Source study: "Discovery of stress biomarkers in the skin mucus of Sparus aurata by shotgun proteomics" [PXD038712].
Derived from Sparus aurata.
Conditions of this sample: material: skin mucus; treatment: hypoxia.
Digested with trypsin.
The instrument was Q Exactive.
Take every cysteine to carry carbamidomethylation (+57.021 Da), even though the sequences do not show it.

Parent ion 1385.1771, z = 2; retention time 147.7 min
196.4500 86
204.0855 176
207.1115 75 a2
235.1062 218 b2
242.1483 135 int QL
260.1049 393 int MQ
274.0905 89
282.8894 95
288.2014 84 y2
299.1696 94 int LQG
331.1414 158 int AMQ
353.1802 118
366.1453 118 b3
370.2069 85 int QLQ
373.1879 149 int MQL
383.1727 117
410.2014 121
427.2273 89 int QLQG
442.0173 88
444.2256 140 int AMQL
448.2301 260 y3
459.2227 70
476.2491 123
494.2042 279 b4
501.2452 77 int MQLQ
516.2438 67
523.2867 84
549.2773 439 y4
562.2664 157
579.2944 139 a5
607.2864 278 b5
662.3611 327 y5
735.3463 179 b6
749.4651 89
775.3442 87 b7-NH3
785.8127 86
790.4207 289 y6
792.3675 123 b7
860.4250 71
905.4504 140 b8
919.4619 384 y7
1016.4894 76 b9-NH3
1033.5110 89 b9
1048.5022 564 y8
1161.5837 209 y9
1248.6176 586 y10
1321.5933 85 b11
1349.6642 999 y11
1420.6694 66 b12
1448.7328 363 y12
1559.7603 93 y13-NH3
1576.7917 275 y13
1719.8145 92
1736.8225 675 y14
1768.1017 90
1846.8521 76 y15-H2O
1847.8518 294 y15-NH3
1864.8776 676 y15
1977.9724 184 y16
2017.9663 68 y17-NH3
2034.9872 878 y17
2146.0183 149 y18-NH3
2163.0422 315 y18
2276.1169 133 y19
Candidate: YAMQLQGLQCQVTSLEEQLTCLR
Estimated confidence: confident, 99%
Not ruled out: nothing close
Modifications: only the fixed ones | Precursor mass error: +3.6 ppm | Explained intensity: 86% | Cleavages seen: 20 of 22 | From protein: Keratin 15 (krt94, A0A671TYG0) | Residues: 365-387 | Organism: Sparus aurata | Precursor neutral mass: 2768.340 Da | Order taken from the database: Y1-A2, L22-R23